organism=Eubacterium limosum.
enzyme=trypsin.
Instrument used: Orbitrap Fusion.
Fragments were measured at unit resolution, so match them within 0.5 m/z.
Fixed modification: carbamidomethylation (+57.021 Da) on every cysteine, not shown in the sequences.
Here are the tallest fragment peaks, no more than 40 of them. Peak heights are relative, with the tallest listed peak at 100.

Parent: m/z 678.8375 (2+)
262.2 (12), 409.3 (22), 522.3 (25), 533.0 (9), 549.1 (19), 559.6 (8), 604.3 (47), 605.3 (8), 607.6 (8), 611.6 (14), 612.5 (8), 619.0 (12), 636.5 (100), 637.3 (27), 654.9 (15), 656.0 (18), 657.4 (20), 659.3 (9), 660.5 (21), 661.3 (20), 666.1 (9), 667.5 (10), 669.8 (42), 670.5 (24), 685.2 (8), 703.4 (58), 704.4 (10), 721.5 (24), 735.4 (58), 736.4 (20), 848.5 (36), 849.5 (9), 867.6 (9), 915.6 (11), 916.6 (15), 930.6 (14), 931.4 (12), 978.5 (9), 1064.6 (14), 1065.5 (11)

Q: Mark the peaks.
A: y2 at 262.2, y3 at 409.3, y4 at 522.3, y9^2+ at 533.0, b5-H2O at 604.3, b5-H2O isotope at 605.3, y5 at 636.5, y5 isotope at 637.3, parent-H2O^2+ at 669.8, b6-H2O at 703.4, b6-H2O isotope at 704.4, b6 at 721.5, y6 at 735.4, y6 isotope at 736.4, y7 at 848.5, y7 isotope at 849.5, b8-H2O at 930.6, y9 at 1064.6, y9 isotope at 1065.5

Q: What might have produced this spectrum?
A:
1. EYSELVNLFDK | almost certain

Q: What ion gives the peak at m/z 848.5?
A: m/z 848.5 represents y7, namely the last 7 residues (LVNLFDK), charge 1+.

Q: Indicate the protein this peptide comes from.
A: Serine/threonine protein phosphatase (B2M23_07915, A0AAC9W294), residues 13 to 23.